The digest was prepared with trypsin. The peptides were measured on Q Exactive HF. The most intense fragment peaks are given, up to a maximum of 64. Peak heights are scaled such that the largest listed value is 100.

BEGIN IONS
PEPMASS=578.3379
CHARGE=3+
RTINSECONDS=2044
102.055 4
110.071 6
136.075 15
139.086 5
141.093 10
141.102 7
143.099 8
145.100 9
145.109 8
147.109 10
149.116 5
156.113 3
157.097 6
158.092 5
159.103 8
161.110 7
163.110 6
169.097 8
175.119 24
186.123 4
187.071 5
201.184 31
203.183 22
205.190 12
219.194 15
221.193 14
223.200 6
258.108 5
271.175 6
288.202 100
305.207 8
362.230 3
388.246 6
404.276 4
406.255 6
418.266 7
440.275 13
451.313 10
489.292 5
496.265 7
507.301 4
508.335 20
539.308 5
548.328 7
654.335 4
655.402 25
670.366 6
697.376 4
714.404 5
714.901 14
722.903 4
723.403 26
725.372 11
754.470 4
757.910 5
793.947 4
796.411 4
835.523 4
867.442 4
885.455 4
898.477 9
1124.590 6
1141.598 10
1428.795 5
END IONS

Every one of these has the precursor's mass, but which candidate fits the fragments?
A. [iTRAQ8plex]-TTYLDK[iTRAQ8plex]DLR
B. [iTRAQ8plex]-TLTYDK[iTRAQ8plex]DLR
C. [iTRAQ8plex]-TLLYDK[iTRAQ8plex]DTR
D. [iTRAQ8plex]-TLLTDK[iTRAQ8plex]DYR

A. b and y ions matched in the spectrum: 9 for A, 7 for B, 2 for C and 2 for D.

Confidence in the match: near certain, 99%
Fragment ions: 136.075 imm Y, 158.092 y1-NH3, 175.119 y1, 271.175 y2-NH3, 288.202 y2, 406.255 b1, 418.266 y4^2, 489.292 b2-H2O, 507.301 b2, 670.366 b3, 714.404 b7-H2O^2, 723.403 b7^2, 835.523 y4, 898.477 b5